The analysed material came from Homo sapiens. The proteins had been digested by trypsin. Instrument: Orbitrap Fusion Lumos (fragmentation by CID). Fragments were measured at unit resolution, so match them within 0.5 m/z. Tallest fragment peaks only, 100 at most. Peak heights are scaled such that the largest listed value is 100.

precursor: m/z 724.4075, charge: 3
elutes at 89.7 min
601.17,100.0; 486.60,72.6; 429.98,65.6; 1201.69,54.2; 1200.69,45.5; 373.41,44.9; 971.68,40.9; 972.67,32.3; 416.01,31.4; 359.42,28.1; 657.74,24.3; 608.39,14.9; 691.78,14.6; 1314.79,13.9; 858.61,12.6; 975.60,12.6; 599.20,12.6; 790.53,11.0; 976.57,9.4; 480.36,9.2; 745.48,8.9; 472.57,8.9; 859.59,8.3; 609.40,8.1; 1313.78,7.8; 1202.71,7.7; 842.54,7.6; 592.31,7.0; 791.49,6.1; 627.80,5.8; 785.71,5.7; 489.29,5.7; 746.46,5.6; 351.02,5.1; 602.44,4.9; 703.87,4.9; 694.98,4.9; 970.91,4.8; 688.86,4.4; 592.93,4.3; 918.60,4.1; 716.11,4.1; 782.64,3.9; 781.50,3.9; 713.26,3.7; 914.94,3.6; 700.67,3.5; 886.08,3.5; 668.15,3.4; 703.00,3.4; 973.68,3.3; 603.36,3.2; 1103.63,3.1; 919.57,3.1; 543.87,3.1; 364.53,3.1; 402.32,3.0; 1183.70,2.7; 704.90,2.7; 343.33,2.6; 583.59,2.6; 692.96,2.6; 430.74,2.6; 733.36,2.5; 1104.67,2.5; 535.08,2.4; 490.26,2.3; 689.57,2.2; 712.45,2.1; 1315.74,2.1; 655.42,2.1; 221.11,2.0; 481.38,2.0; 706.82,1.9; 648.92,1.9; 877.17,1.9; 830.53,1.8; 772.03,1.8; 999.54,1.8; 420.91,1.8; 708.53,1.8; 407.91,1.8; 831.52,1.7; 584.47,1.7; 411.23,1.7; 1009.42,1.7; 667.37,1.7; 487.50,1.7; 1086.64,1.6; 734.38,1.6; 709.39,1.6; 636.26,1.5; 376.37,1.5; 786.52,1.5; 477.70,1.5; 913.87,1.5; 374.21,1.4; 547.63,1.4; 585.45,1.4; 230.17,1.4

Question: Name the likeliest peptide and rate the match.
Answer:
1. [TMT6plex]-IHQHILPQGQGMLSGIGR - 99%

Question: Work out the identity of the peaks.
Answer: 601.17 is y12^2, 486.60 is b6^2, 429.98 is b5^2, 1200.69 is y12, 373.41 is b4^2, 971.68 is b6, 972.67 is b6 isotope, 657.74 is y13^2, 608.39 is b3, 691.78 is b10^2, 858.61 is b5, 975.60 is y10, 599.20 is b8^2, 790.53 is y8, 976.57 is y10 isotope, 480.36 is b2, 745.48 is b4, 859.59 is b5 isotope, 1313.78 is y13, 791.49 is y8 isotope, 785.71 is b12^2, 489.29 is y5, 746.46 is b4 isotope, 602.44 is y6, 918.60 is y9, 782.64 is y15^2, 1103.63 is y11, 919.57 is y9 isotope, 402.32 is y4, 1183.70 is y12-NH3, 343.33 is b1, 1104.67 is y11 isotope, 490.26 is y5 isotope, 481.38 is b2 isotope

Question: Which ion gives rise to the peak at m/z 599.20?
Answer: m/z 599.20 represents b8^2, namely the first 8 residues (IHQHILPQ), charge 2+.

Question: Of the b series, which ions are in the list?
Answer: b1, b2, b3, b4, b5, b6, b8, b10 and b12.